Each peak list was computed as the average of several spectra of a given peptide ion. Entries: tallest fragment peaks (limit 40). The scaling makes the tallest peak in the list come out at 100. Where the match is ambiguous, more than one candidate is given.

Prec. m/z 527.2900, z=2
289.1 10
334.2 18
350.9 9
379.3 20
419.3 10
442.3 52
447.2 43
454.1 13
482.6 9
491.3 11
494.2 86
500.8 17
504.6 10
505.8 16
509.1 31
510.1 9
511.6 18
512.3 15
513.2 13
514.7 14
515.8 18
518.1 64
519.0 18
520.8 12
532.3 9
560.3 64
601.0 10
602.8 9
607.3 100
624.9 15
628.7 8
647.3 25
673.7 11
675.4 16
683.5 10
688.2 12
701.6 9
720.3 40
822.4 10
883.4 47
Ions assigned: y3 379.3 | y4 494.2 | y5 607.3 | y6 720.3 | y7 883.4 | y7^2+ 442.3 | b3 334.2 | b4 447.2 | b5 560.3 | b6 675.4 | b7 822.4 | a5 532.3 | a6 647.3 | precursor-18^2+ 518.1
Top hit: GIYLIDFGR
Confidence: very high, 99%
Other possibilities: none in contention
Explained intensity: 64%
From protein: Spindle assembly checkpoint serine/threonine-protein kinase bub1 (bub1, O94751)
Species: Schizosaccharomyces pombe
Residues whose order the peaks leave open: G1-I2, G8-R9

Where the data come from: Origin (species): Schizosaccharomyces pombe. Fragmentation mode: CID. Fragments were measured at unit resolution, so match them within 0.5 m/z.